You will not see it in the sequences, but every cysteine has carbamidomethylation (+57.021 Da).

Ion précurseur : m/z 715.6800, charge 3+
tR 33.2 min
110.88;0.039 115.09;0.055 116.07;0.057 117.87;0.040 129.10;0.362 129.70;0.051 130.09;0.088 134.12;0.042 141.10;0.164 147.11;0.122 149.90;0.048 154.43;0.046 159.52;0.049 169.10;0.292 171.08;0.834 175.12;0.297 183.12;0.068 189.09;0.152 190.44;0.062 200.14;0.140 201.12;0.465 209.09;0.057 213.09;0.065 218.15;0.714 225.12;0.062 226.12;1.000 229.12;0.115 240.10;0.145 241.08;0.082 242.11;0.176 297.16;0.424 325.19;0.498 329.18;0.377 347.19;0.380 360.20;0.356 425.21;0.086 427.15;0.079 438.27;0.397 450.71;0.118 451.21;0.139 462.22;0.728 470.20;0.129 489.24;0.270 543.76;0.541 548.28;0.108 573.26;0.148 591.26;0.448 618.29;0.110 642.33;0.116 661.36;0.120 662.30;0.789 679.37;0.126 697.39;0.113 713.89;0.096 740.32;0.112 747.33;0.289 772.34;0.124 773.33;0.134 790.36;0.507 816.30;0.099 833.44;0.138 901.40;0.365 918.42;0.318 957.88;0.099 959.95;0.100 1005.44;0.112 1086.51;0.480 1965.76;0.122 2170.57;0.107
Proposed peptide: STAPQVLSTSSPAQQAEN[Deamidated]EAK
Certainty: fairly confident
Modifications: deamidation on N18 | Formula: C88H145N25O37 | Theoretical neutral mass: 2144.0233 Da | Mass error: -2.4 ppm | Source protein: NSFL1 cofactor p47 (NSFL1C, Q9UNZ2) | Precursor neutral mass: 2144.018 Da | Stretches of unproven order: S1-T2, A3-L7, S8-S11, P12-A13
Fragment assignments:
  129.10 y1-H2O+
  130.09 y1-NH3+
  141.10 internal AP-CO
  147.11 y1+
  169.10 internal AP
  171.08 b2-H2O+
  189.09 b2+
  200.14 y2-H2O+
  201.12 y2-NH3+
  218.15 y2+
  226.12 internal PQ
  242.11 b3-H2O+
  297.16 internal APQ
  325.19 internal PQV
  329.18 y3-H2O+
  347.19 y3+
  425.21 internal PAQQ
  438.27 internal PQVL
  450.71 y8-H2O++
  451.21 y8-NH3++
  462.22 y4+
  543.76 y10++
  573.26 y5-H2O+
  591.26 y5+
  662.30 y6+
  679.37 b7-H2O+
  697.39 b7+
  772.34 y7-H2O+
  773.33 y7-NH3+
  790.36 y7+
  901.40 y8-NH3+
  918.42 y8+
  1086.51 y10+

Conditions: Sample source (organism): Homo sapiens. Fragmentation type: HCD.